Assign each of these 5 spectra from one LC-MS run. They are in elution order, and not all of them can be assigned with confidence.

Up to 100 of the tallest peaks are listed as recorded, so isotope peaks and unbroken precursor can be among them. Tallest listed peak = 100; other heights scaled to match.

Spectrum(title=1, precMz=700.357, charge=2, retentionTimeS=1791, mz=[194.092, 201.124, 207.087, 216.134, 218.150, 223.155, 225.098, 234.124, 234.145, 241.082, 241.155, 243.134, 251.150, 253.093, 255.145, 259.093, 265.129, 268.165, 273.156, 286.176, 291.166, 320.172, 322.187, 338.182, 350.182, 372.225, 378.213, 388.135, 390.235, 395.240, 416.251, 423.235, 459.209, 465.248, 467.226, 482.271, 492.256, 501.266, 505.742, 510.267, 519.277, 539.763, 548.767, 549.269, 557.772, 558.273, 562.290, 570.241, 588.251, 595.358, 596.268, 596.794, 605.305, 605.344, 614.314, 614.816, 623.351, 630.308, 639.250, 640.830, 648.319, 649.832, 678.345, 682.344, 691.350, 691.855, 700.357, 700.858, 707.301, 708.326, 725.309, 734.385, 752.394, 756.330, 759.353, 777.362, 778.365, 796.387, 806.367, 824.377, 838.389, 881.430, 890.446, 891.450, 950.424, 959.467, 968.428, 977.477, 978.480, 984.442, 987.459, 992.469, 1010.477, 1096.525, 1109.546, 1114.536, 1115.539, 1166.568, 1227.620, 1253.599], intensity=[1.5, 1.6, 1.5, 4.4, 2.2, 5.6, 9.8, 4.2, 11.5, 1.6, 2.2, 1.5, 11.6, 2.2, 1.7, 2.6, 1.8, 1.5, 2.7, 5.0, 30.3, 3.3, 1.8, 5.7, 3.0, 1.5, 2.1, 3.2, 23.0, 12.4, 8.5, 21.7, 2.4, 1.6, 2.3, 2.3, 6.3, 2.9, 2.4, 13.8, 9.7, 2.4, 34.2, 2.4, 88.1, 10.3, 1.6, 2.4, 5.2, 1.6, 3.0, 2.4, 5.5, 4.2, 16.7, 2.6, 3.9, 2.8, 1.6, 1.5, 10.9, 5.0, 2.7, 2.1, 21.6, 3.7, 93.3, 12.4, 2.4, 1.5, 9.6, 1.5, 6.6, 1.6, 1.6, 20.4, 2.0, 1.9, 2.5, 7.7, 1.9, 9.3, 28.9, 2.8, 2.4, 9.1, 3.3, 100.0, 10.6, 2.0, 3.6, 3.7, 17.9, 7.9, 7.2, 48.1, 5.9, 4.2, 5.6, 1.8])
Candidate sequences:
1. TAIHSIEEEVGSK (very strong)
Modifications: none | Calculated mass: 1398.6991 Da | Cleavages seen: 12 of 12
Fragment annotation:
* 234.15 = y2
* 291.17 = y3
* 390.24 = y4
* 519.28 = y5
* 648.32 = y6
* 777.36 = y7
* 890.45 = y8
* 977.48 = y9
* 1114.54 = y10
* 557.77 = y10^2
* 1227.62 = y11
* 614.31 = y11^2
* 649.83 = y12^2
* 286.18 = b3
* 423.24 = b4
* 510.27 = b5
* 623.35 = b6
* 752.39 = b7
* 881.43 = b8
* 1010.48 = b9
* 505.74 = b9^2
* 1109.55 = b10
* 1166.57 = b11
* 1253.60 = b12
* 216.13 = y2-18
* 273.16 = y3-18
* 372.23 = y4-18
* 501.27 = y5-18
* 630.31 = y6-18
* 759.35 = y7-18
* 959.47 = y9-18
* 1096.53 = y10-18
* 548.77 = y10-18^2
* 605.31 = y11-18^2
* 640.83 = y12-18^2
* 268.17 = b3-18
* 492.26 = b5-18
* 605.34 = b6-18
* 734.39 = b7-18
* 992.47 = b9-18
* 395.24 = a4
* 482.27 = a5
* 595.36 = a6
* 691.35 = parent-18^2
* 700.36 = parent^2
* 201.12 = internal SI
* 207.09 = internal HS-18
* 223.16 = internal IH-28
* 225.10 = internal HS
* 241.08 = internal EE-18
* 243.13 = internal IE
* 251.15 = internal IH
* 259.09 = internal EE
* 320.17 = internal IHS-18
* 322.19 = internal AIH
* 338.18 = internal IHS
* 388.14 = internal EEE
* 459.21 = internal SIEE
* 467.23 = internal HSIE
* 549.27 = y10-18^2+i
* 558.27 = y10^2+i
* 614.82 = y11^2+i
* 691.86 = parent-18^2+i
* 700.86 = parent^2+i
* 778.37 = y7+i
* 891.45 = y8+i
* 978.48 = y9+i
* 1115.54 = y10+i

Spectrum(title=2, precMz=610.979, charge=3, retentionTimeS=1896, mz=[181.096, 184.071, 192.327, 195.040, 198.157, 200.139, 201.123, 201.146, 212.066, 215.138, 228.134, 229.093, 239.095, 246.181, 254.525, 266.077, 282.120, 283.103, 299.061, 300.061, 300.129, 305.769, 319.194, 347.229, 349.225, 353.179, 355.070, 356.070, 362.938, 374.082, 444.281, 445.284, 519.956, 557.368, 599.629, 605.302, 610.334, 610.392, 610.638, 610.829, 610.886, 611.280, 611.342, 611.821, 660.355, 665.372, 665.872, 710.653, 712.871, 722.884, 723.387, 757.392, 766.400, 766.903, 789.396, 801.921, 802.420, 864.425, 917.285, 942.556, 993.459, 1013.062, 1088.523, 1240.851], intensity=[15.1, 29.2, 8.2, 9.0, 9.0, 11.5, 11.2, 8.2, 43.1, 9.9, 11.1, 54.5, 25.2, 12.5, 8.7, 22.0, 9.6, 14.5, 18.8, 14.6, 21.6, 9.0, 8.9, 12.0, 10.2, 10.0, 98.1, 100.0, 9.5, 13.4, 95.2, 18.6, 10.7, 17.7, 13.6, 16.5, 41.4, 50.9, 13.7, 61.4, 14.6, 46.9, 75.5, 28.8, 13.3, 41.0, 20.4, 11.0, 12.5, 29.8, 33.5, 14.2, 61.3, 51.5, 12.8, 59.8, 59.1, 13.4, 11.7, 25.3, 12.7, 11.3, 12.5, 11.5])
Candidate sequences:
1. NNASDGSDKGTNLLPTVK (very strong)
Modifications: none | Calculated mass: 1829.9119 Da | Cleavages seen: 9 of 17
Fragment annotation:
* 246.18 = y2
* 347.23 = y3
* 444.28 = y4
* 557.37 = y5
* 942.56 = y9
* 665.37 = y13^2
* 722.88 = y14^2
* 766.40 = y15^2
* 801.92 = y16^2
* 229.09 = b2
* 300.13 = b3
* 757.39 = y15-18^2
* 212.07 = b2-17
* 282.12 = b3-18
* 283.10 = b3-17
* 605.30 = parent-17^3
* 200.14 = internal NL-28
* 201.12 = internal TV
* 228.13 = internal NL
* 445.28 = y4+i
* 665.87 = y13^2+i
* 723.39 = y14^2+i
* 766.90 = y15^2+i
* 802.42 = y16^2+i

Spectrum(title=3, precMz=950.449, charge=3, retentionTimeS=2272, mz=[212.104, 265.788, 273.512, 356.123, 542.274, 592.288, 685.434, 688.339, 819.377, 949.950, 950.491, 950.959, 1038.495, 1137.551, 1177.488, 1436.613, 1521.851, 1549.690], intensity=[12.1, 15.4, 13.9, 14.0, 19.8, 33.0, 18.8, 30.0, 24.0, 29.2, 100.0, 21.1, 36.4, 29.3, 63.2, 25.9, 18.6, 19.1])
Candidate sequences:
1. NLDRDQSLTASVLTSAGDGEMGPSSGGAR (weak)
Fragment annotation:
* 688.34 = y8
* 819.38 = y9
* 1177.49 = y13
* 1436.61 = y16
* 1549.69 = y17
* 592.29 = b11-18^2

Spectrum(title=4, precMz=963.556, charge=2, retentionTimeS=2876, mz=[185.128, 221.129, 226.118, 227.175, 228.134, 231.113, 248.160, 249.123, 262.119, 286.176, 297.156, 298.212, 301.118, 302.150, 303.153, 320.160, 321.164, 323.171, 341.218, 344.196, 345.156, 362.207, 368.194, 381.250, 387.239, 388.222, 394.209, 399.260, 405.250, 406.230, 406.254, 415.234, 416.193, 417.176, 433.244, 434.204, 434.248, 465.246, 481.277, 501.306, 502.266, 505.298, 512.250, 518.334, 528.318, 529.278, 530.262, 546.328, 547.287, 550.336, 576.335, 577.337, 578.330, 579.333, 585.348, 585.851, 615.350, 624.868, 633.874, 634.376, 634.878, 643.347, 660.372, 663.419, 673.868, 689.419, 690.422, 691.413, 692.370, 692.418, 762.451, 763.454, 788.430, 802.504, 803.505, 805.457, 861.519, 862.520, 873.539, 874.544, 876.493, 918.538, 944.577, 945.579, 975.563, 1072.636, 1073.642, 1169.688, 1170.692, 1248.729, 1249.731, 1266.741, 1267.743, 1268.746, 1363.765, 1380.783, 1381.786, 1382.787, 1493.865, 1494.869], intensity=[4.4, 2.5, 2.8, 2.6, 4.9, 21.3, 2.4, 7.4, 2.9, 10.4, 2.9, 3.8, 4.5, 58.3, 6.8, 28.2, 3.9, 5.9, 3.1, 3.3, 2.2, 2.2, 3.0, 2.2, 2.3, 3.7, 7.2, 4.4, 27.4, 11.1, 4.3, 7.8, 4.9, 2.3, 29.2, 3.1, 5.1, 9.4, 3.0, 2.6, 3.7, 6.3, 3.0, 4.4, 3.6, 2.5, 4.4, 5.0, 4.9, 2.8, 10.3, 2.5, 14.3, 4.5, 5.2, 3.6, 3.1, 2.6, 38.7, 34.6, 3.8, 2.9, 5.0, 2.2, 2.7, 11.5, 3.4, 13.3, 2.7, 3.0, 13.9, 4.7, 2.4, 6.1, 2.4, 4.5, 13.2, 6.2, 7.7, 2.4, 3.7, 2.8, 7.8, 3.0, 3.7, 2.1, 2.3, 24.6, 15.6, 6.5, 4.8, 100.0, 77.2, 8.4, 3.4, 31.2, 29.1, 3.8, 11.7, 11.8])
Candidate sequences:
1. FTAIINPPQAAILAVGTTK (very strong)
Modifications: none | Calculated mass: 1925.0986 Da | Cleavages seen: 15 of 18
Fragment annotation:
* 248.16 = y2
* 406.23 = y4
* 505.30 = y5
* 576.34 = y6
* 689.42 = y7
* 802.50 = y8
* 873.54 = y9
* 944.58 = y10
* 1072.64 = y11
* 1169.69 = y12
* 585.35 = y12^2
* 1266.74 = y13
* 633.87 = y13^2
* 1380.78 = y14
* 1493.87 = y15
* 249.12 = b2
* 320.16 = b3
* 433.24 = b4
* 546.33 = b5
* 660.37 = b6
* 388.22 = y4-18
* 1248.73 = y13-18
* 624.87 = y13-18^2
* 1363.77 = y14-17
* 231.11 = b2-18
* 302.15 = b3-18
* 415.23 = b4-18
* 528.32 = b5-18
* 643.35 = b6-17
* 221.13 = a2
* 405.25 = a4
* 518.33 = a5
* 185.13 = internal AI
* 226.12 = internal PQ
* 227.18 = internal II
* 228.13 = internal IN
* 286.18 = internal TAI
* 297.16 = internal PQA
* 298.21 = internal AII
* 323.17 = internal PPQ
* 341.22 = internal IIN
* 368.19 = internal PQAA
* 394.21 = internal PPQA
* 399.26 = internal TAII
* 465.25 = internal PPQAA
* 481.28 = internal PQAAI
* 578.33 = internal PPQAAI
* 303.15 = b3-18+i
* 321.16 = b3+i
* 406.25 = a4+i
* 434.25 = b4+i
* 577.34 = y6+i
* 579.33 = internal PPQAAI+i
* 585.85 = y12^2+i
* 634.38 = y13^2+i
* 634.88 = y13^2+2i
* 690.42 = y7+i
* 803.51 = y8+i
* 874.54 = y9+i
* 945.58 = y10+i
* 1073.64 = y11+i
* 1170.69 = y12+i
* 1249.73 = y13-18+i
* 1267.74 = y13+i
* 1268.75 = y13+2i
* 1381.79 = y14+i
* 1382.79 = y14+2i
* 1494.87 = y15+i

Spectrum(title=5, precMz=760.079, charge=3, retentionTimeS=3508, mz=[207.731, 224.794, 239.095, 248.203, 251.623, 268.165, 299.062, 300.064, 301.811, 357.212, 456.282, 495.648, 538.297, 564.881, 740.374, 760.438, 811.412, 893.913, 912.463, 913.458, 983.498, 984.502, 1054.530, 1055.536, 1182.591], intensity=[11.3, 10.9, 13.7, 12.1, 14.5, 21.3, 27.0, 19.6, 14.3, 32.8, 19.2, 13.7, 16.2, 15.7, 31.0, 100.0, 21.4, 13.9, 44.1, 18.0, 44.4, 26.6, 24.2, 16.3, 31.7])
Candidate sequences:
1. ATLAVIAAVSAGAGAAATAAMYSLR (strong)
Modifications: none | Calculated mass: 2277.2151 Da | Cleavages seen: 9 of 24
Fragment annotation:
* 538.30 = y4
* 740.37 = y6
* 811.41 = y7
* 912.46 = y8
* 983.50 = y9
* 1054.53 = y10
* 1182.59 = y12
* 357.21 = b4
* 456.28 = b5
* 268.17 = b3-18
* 913.46 = y8+i
* 984.50 = y9+i
* 1055.54 = y10+i

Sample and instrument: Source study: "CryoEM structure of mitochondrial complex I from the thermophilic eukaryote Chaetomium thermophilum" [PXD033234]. Sample source (organism): Thermochaetoides thermophila. Sample conditions: material: purified mitochondrial complex I. The digestion used trypsin. The measurements used Orbitrap Fusion Lumos as the mass spectrometer and HCD for fragmentation.